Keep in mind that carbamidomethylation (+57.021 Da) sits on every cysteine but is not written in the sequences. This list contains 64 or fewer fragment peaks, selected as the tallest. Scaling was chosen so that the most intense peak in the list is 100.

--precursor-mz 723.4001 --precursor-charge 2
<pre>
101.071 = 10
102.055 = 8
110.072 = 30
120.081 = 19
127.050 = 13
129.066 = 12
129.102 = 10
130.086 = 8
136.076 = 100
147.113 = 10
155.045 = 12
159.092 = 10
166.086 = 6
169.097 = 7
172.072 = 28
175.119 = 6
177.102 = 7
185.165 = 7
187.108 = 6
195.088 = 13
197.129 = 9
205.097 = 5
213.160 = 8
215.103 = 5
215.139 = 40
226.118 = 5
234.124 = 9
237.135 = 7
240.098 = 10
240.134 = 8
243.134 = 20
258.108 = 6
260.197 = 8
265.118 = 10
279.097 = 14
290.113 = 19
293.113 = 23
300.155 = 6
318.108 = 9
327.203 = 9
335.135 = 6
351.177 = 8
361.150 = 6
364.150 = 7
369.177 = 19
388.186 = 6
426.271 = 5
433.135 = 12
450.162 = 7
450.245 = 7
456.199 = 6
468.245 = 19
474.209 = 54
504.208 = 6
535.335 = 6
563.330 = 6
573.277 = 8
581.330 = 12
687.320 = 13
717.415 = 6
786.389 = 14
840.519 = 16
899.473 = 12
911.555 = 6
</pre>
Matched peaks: a1 at 102.055; y1-H2O at 129.102; y1-NH3 at 130.086; imm(Y) at 136.076; y1 at 147.113; a2 at 215.139; internal-APA at 240.134; b2 at 243.134; y2 at 260.197; internal-AEV at 300.155; internal-YEA at 364.150; internal-EAPA at 369.177; b3-H2O at 388.186; internal-PAAEV at 468.245; internal-PAAEVI at 581.330; y8 at 840.519; y9 at 911.555
Possible sequences:
1) EIYEAPAAEVILK	0.90
Modifications: none
Monoisotopic mass: 1444.7813 Da
Mass error: +3.0 ppm
Protein match: Argininosuccinate synthase (argG, P63644)
Organism: Staphylococcus aureus
Precursor neutral mass: 1444.786 Da

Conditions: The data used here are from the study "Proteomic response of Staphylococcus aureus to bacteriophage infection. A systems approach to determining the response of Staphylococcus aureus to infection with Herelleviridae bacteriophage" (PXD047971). The sample analysed here came from Staphylococcus aureus. The sample: strain: SA191REV (sequence type 239); material: cells; medium: LB. enzyme=trypsin. Analysis was carried out on Q Exactive HF.